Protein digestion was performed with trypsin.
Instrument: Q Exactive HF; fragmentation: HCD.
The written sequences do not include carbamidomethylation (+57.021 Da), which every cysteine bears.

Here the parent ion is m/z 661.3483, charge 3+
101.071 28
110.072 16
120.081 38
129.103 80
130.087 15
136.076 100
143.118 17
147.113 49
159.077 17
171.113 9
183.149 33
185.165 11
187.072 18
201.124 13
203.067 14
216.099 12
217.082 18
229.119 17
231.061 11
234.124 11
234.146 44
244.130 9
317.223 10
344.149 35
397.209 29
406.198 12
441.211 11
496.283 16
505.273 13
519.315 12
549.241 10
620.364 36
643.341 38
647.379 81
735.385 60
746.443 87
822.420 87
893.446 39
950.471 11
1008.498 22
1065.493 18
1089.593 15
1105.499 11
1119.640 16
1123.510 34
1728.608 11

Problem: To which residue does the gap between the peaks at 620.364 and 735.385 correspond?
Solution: The gap amounts to 115.021; the matching residue is aspartate (D) at residue mass 115.027.

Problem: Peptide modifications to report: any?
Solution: No reportable modification.

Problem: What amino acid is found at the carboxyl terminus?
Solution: K, that is, lysine.

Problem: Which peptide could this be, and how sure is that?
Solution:
1) KIEYIVLDDASDTTTAVK	secure

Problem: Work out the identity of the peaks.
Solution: 147.113 is y1 +K, 317.223 is y3 +AV, 519.315 is y5 +TT, 620.364 is y6 +T, 735.385 is y7 +D, 822.420 is y8 +S, 893.446 is y9 +A, 1008.498 is y10 +D, 1123.510 is y11 +D, 647.379 is b5, 746.443 is b6 +V, 1089.593 is b9 +LDD, 129.103 is y1-H2O, 130.087 is y1-NH3, 201.124 is y4-NH3^2+, 1105.499 is y11-H2O, 143.118 is internal-AV-CO, 159.077 is internal-AS, 171.113 is internal-AV, 187.072 is internal-DA, 203.067 is internal-SD, 217.082 is internal-DT, 229.119 is internal-LD, 231.061 is internal-DD, 406.198 is internal-IEY, 136.076 is imm Y

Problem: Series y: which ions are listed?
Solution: y1, y3, y5, y6, y7, y8, y9, y10 and y11.